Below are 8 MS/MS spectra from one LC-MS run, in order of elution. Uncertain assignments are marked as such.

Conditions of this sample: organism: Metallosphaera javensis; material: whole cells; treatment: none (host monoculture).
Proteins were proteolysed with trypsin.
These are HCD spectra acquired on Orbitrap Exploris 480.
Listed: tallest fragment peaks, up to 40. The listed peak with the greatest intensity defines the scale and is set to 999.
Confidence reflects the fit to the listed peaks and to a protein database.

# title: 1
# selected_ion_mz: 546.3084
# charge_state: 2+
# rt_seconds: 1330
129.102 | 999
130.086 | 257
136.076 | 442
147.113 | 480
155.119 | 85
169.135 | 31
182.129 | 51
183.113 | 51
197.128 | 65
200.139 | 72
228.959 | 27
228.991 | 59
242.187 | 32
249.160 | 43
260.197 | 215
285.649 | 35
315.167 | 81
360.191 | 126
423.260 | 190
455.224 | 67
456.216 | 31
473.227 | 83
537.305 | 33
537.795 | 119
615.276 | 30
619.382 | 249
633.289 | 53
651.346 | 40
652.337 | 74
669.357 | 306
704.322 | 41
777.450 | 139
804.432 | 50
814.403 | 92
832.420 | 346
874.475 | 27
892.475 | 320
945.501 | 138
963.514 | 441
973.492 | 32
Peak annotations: {"y1-H2O": 129.102, "y1-NH3": 130.086, "imm Y": 136.076, "y1": 147.113, "internal-PV-CO": 169.135, "b2-H2O": 182.129, "b2-NH3": 183.113, "internal-PV": 197.128, "b2": 200.139, "y2-H2O": 242.187, "y2": 260.197, "b6 2+": 285.649, "b3": 315.167, "internal-PVY": 360.191, "y3": 423.260, "b5-H2O": 455.224, "parent-H2O 2+": 537.305, "parent-NH3 2+": 537.795, "y5": 619.382, "b7-H2O": 651.346, "b7": 669.357, "y7": 777.450, "b8-H2O": 814.403, "b8": 832.420, "y8-H2O": 874.475, "y8": 892.475, "b9": 945.501, "y9": 963.514}
Proposed peptides:
1. KADGTPVYIK: 0.99
Explained intensity: 90%
Bond coverage: 8 of 9
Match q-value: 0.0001

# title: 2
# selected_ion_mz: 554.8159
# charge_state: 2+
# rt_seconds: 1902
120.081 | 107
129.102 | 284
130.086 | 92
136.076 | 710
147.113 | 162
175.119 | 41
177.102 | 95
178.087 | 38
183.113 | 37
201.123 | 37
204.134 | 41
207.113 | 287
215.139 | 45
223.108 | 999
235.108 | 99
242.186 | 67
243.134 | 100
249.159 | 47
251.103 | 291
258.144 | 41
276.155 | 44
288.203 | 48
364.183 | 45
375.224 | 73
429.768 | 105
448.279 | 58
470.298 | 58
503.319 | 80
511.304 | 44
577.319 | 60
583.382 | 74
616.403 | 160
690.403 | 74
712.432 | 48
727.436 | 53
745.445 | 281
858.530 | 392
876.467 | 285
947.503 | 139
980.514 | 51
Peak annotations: {"y1-H2O": 129.102, "y1-NH3": 130.086, "imm Y": 136.076, "y1": 147.113, "internal-LE-CO": 215.139, "a2": 223.108, "internal-LK": 242.186, "internal-LE": 243.134, "b2": 251.103, "y2-H2O": 258.144, "y2": 276.155, "b3": 364.183, "y3": 375.224, "y7 2+": 429.768, "internal-ELKV": 470.298, "y4": 503.319, "y8 2+": 511.304, "y5": 616.403, "y6-H2O": 727.436, "y6": 745.445, "y7": 858.530}
Proposed peptides:
1. SYLELKVEK: 0.99
Explained intensity: 71%
Bond coverage: 8 of 8
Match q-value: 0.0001

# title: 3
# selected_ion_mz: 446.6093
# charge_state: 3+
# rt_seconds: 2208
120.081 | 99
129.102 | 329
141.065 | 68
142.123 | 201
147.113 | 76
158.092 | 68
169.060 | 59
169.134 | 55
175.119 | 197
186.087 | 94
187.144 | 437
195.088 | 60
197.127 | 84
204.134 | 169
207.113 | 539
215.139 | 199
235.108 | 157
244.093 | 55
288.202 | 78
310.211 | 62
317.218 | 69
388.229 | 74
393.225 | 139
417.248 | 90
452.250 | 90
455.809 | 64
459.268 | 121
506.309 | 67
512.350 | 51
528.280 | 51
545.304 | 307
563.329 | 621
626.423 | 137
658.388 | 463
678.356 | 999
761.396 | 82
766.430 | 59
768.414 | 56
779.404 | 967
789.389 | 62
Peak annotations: {"y1-H2O": 129.102, "y1": 147.113, "a2": 158.092, "b2-NH3": 169.060, "b2": 186.087, "y2": 204.134, "y3": 317.218, "y9 2+": 455.809, "y10 2+": 512.350, "y6": 626.423}
Proposed peptides:
1. ANELGVKPVLIGK: 0.90
Explained intensity: 15%
Bond coverage: 7 of 12
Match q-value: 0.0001

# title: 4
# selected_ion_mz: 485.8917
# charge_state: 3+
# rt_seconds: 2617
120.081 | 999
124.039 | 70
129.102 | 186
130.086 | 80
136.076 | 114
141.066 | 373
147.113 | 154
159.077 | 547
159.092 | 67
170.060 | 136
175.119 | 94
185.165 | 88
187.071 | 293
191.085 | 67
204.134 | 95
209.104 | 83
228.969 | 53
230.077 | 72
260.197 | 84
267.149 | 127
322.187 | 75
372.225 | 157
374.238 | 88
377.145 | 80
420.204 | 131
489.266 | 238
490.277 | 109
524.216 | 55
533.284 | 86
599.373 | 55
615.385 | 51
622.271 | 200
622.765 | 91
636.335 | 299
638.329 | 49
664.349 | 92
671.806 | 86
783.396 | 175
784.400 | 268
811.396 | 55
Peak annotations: {"y1-H2O": 129.102, "y1-NH3": 130.086, "y1": 147.113, "a2": 191.085, "y8 2+": 489.266, "y5": 664.349}
Proposed peptides:
1. MSMEEAITEMRK: 0.90
Explained intensity: 13%
Bond coverage: 3 of 11
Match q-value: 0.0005

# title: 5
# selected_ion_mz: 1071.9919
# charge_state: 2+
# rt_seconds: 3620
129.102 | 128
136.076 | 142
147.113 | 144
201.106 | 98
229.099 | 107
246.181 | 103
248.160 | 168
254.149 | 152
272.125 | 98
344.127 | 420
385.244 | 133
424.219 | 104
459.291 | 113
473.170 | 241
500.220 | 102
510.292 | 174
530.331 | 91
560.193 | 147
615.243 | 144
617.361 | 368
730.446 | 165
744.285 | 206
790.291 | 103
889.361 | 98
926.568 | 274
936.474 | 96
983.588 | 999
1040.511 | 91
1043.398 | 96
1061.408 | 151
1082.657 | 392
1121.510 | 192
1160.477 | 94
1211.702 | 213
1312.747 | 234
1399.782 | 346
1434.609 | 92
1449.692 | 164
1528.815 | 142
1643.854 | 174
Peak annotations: {"y1-H2O": 129.102, "imm Y": 136.076, "y1": 147.113, "y2": 248.160, "b3-NH3": 344.127, "y4": 510.292, "y12": 1449.692}
Proposed peptides:
1. QMTSM[Oxidation]VGNETDFYLYVTK: 0.60
2. something else: 0.40

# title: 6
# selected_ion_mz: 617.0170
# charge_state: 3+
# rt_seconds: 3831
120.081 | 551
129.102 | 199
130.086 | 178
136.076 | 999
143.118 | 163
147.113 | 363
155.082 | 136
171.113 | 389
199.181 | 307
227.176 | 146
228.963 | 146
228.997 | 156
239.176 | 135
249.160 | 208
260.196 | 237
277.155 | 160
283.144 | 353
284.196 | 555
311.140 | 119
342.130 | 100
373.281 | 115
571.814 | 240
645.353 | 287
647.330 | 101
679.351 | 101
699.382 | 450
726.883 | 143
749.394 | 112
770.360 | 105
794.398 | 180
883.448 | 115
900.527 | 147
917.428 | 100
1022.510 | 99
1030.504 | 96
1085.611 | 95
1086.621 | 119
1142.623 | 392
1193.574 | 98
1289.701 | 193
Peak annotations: {"imm F": 120.081, "y1-H2O": 129.102, "y1-NH3": 130.086, "imm Y": 136.076, "a2": 143.118, "y1": 147.113, "b2": 171.113, "internal-LI-CO": 199.181, "internal-LI": 227.176, "internal-IY-CO": 249.160, "y2": 260.196, "internal-IY": 277.155, "internal-YF-CO": 283.144, "b3": 284.196, "internal-YF": 311.140, "y3": 373.281, "y10 2+": 571.814, "y11 2+": 645.353, "y12 2+": 726.883, "y7": 900.527, "y9": 1085.611, "y9 isotope": 1086.621, "y10": 1142.623, "y11": 1289.701}
Proposed peptides:
1. IGLIYFGGQYNHLILK: 0.99
Explained intensity: 75%
Bond coverage: 10 of 15
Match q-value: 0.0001

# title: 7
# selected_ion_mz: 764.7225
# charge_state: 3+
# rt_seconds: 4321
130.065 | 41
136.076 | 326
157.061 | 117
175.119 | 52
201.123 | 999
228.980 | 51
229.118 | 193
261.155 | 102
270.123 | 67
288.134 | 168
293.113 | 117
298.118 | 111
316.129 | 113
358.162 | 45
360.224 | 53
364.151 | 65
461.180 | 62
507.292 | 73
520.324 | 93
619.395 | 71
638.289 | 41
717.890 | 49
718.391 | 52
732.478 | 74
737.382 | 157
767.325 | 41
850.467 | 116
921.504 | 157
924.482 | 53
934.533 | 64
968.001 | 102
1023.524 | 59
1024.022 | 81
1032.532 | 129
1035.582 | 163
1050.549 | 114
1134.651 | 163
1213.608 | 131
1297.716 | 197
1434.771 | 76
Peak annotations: {"imm Y": 136.076, "y1": 175.119, "a2": 201.123, "b2": 229.118, "b3": 358.162, "y4": 520.324, "y5": 619.395, "y12 2+": 717.890, "y12 2+ isotope": 718.391, "y6": 732.478, "y16 2+": 924.482, "y8": 934.533, "y17 2+": 968.001, "y18-H2O 2+": 1023.524, "y18-H2O 2+ isotope": 1024.022, "y18 2+": 1032.532, "y9": 1035.582, "y10": 1134.651, "y11": 1297.716, "y12": 1434.771}
Proposed peptides:
1. DIESGQDLHYVTSDLVFVVR: 0.99
Explained intensity: 62%
Bond coverage: 12 of 19
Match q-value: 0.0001

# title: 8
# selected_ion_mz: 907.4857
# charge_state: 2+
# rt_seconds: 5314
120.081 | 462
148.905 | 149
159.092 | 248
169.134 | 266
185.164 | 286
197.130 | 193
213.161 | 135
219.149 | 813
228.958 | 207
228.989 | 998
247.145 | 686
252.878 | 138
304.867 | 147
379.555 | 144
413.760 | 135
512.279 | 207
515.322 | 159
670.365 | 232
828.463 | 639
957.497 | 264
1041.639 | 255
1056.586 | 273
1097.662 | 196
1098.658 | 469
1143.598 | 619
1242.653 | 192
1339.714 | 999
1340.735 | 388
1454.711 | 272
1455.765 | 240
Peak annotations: {"imm F": 120.081, "internal-VI-CO": 185.164, "internal-VI": 213.161, "a2": 219.149, "b2": 247.145, "y4": 515.322, "y12 2+": 670.365, "y7": 828.463, "y8": 957.497, "y9": 1056.586, "y10": 1143.598, "y11": 1242.653, "y12": 1339.714}
Proposed peptides:
1. FVIDPVSVEPTDIINR: 0.99
Explained intensity: 55%
Bond coverage: 8 of 15
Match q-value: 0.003